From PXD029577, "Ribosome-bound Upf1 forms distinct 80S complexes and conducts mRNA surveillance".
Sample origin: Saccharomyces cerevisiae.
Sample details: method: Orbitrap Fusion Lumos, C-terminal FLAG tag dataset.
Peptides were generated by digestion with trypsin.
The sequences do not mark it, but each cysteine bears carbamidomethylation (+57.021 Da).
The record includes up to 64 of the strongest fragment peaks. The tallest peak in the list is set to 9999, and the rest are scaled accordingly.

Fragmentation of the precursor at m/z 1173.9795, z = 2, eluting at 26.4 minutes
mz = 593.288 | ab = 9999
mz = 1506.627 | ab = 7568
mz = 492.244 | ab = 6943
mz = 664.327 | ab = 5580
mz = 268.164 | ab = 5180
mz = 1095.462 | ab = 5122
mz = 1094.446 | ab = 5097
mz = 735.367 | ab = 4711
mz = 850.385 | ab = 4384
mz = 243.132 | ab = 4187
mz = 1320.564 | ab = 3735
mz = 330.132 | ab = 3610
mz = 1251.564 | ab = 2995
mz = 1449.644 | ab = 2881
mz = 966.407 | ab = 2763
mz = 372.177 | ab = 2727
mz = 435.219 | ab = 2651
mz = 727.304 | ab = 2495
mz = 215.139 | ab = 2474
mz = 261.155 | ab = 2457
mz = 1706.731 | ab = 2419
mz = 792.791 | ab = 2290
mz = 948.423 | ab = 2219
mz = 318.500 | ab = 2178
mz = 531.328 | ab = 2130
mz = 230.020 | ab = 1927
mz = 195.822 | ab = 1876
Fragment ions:
* 261.16 = y2
* 948.42 = y9
* 243.13 = b2
* 215.14 = a2
ID: LESEYEMDNNSSTSSPNSNNK
Reliability: toss-up, 60%